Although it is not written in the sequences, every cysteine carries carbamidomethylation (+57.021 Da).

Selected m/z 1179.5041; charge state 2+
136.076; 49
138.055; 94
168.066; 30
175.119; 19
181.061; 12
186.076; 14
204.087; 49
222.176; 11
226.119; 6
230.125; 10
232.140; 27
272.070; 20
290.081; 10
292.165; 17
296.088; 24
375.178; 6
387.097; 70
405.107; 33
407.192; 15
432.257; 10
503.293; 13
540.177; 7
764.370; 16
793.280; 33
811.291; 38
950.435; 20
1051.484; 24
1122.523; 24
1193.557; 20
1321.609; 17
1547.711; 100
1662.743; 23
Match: ECDYKDPEQAATGECTATVGR (very strong)
Modifications: only the fixed ones | Molecular formula: C94H148N28O39S2 | Precursor mass error: +1.6 ppm | Bonds covered: 14 of 20 | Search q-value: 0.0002 | From protein: Thiol proteinase inhibitor (KNG1, A0A5F5PUE2) | Precursor neutral mass: 2356.994 Da | Order not shown by the fragments: E1-C2, Y4-K5, P7-E8, G13-E14, C15-T16, T18-V19
What each peak is:
175.119	y1
232.140	y2
432.257	y4
503.293	y5
764.370	y7
950.435	y9
1051.484	y10
1122.523	y11
1193.557	y12
1321.609	y13
1547.711	y15
1662.743	y16
290.081	b2
405.107	b3
811.291	b6
272.070	b2-H2O
387.097	b3-H2O
793.280	b6-H2O
292.165	internal-YK
407.192	internal-DYK
136.076	imm(Y)

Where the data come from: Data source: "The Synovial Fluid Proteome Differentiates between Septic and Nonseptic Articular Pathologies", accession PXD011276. organism=Equus caballus. Recorded for this sample: material: synovial fluid; health: osteochondrosis; extract: ProteoMiner low-abundance protein enrichment, on-bead tryptic digest. Proteins were subjected to digestion with trypsin. Mass spectrometer used: Q Exactive.